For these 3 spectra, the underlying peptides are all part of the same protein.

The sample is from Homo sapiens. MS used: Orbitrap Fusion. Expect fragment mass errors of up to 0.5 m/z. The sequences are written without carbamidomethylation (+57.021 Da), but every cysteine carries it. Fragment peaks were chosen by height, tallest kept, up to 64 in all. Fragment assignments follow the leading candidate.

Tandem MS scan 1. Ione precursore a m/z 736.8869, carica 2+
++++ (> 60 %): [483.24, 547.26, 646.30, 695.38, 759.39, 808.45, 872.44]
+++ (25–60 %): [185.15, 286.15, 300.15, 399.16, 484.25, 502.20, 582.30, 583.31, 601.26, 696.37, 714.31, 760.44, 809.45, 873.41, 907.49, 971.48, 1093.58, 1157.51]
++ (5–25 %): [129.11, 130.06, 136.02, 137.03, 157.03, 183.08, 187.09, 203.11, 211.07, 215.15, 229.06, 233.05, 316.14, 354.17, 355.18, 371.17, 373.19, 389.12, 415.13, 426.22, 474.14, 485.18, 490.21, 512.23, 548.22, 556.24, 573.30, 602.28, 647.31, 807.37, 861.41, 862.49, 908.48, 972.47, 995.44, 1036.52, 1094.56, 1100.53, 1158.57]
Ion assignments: 185.15 = y1; 286.15 = y2; 490.21 = y4; 547.26 = y5; 646.30 = y6; 759.39 = y7; 872.44 = y8; 971.48 = y9; 1100.53 = y10; 1157.51 = y11; 203.11 = b2; 316.14 = b3; 373.19 = b4; 502.20 = b5; 601.26 = b6; 714.31 = b7; 415.13 = y3-H2O; 474.14 = a5; 573.30 = a6; 548.22 = y5 isotope; 602.28 = b6 isotope; 647.31 = y6 isotope; 760.44 = y7 isotope; 873.41 = y8 isotope; 972.47 = y9 isotope; 1158.57 = y11 isotope
Shortlist:
#1 SDIGEVILVGGM[Oxidation]TR[Label:13C(6)15N(4)]	very strong

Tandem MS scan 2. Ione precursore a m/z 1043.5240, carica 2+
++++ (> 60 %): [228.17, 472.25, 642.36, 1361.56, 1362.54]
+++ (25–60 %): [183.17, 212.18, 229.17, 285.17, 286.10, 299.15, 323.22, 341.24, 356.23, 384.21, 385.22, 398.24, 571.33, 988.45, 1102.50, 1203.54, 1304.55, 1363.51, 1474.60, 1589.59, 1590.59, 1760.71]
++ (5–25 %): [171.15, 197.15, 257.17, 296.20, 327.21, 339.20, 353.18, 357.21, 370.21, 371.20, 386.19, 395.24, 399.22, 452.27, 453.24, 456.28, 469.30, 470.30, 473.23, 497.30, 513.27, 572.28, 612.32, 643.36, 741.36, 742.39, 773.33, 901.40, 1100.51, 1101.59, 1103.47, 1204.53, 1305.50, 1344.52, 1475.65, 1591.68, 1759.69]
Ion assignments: 212.18 = y2; 341.24 = y3; 472.25 = y4; 571.33 = y5; 642.36 = y6; 741.36 = y7; 901.40 = y8; 988.45 = y9; 1102.50 = y10; 1203.54 = y11; 1304.55 = y12; 1361.56 = y13; 1474.60 = y14; 1589.59 = y15; 1759.69 = y17; 228.17 = b3; 327.21 = b4; 384.21 = b5; 497.30 = b6; 612.32 = b7; 323.22 = y3-H2O; 1344.52 = y13-NH3; 299.15 = a4; 356.23 = a5; 469.30 = a6; 473.23 = y4 isotope; 572.28 = y5 isotope; 643.36 = y6 isotope; 742.39 = y7 isotope; 1103.47 = y10 isotope; 1204.53 = y11 isotope; 1305.50 = y12 isotope; 1362.54 = y13 isotope; 1475.65 = y14 isotope; 1590.59 = y15 isotope
Shortlist:
#1 GAVVGIDLGTTNSCVAVMEGK[Label:13C(6)15N(2)]	very strong

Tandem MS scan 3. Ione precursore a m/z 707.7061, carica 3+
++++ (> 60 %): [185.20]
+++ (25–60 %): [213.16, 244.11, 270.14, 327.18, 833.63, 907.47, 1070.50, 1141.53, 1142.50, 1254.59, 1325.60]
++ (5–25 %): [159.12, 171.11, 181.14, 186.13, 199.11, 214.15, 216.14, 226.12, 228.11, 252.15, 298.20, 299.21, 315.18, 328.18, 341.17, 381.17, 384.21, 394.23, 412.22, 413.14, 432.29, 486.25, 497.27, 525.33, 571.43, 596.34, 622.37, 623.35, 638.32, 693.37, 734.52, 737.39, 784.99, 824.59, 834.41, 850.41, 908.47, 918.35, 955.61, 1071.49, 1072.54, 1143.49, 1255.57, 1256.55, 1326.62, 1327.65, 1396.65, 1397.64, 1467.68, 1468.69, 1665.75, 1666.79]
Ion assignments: 270.14 = y2; 486.25 = y4; 244.11 = y4++; 622.37 = y5; 737.39 = y6; 850.41 = y7; 907.47 = y8; 1070.50 = y9; 1141.53 = y10; 571.43 = y10++; 1254.59 = y11; 1325.60 = y12; 1396.65 = y13; 1467.68 = y14; 734.52 = y14++; 784.99 = y15++; 1665.75 = y16; 833.63 = y16++; 213.16 = b2; 327.18 = b3; 693.37 = b14++; 252.15 = y2-H2O; 824.59 = y16-H2O++; 185.20 = a2; 525.33 = a5; 381.17 = y3-H2O or y10+++; 623.35 = y5 isotope; 908.47 = y8 isotope; 1071.49 = y9 isotope; 1142.50 = y10 isotope; 1255.57 = y11 isotope; 1326.62 = y12 isotope; 1397.64 = y13 isotope; 1468.69 = y14 isotope; 1666.79 = y16 isotope
Shortlist:
#1 VINEPTAAALAYGLDK[Label:13C(6)15N(2)]SEDK[Label:13C(6)15N(2)]	very strong

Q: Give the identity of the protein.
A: Stress-70 protein, mitochondrial (HSPA9, P38646).

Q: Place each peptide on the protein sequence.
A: GAVVGIDLGTTNSCVAVMEGK (53-73), VINEPTAAALAYGLDKSEDK (219-238), SDIGEVILVGGMTR (378-391).

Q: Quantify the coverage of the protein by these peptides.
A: 8% of the protein: 55 of 679 residues.